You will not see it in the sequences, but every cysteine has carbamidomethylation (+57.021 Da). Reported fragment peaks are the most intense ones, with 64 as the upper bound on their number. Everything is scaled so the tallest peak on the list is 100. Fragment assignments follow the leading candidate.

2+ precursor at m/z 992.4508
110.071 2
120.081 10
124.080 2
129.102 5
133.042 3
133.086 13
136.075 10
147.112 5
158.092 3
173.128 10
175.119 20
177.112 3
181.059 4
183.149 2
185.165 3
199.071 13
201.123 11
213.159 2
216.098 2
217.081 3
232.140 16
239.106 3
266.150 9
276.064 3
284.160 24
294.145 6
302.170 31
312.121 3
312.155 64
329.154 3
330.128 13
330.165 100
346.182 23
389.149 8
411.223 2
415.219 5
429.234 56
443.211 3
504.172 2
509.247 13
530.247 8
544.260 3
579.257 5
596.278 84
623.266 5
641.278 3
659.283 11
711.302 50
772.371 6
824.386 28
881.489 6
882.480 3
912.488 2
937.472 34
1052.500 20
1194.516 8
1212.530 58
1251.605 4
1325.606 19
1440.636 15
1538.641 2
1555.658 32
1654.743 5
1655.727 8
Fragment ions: C(cam) immonium (133.042), Y immonium (136.075), y1-NH3 (158.092), int SI-CO (173.128), y1 (175.119), int IV-CO (185.165), b2-H2O (199.071), int SI (201.123), int IV (213.159), b2 (217.081), y2 (232.140), int CD (276.064), a3 (302.170), b3-H2O (312.155), y3-NH3 (329.154), int VDD (330.128), b3 (330.165), y3 (346.182), int DIC (389.149), b4-H2O (411.223), int SIVD (415.219), b4 (429.234), int IVDD (443.211), int DDIC (504.172), y4 (509.247), b5 (544.260), y5-NH3 (579.257), y5 (596.278), b6-H2O (641.278), b6 (659.283), y6 (711.302), b7 (772.371), y7 (824.386), y8 (937.472), y9 (1052.500), y10-H2O (1194.516), y10 (1212.530), y11 (1325.606), y12 (1440.636), y13-NH3 (1538.641), y13 (1555.658), y14 (1654.743)
Suggested sequence: [Acetyl]-SSIVDDICDLLDSYNGR (99%)
Mods: acetylation on the N-terminus
Chemical formula: C82H130N22O33S
Bond coverage: 15 of 16
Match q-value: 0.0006

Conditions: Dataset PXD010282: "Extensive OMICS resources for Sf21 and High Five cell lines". Species in the dataset: Spodoptera frugiperda and Trichoplusia ni. Sample conditions: strain: Sf21; material: cells; extract: tryptic peptides, high pH reversed-phase prefractionated; method: MaxQuant Andromeda peak list, HCD FTMS. Digestion protease: trypsin. Processing: isotope clusters collapsed and converted to charge 1; other peaks left as measured.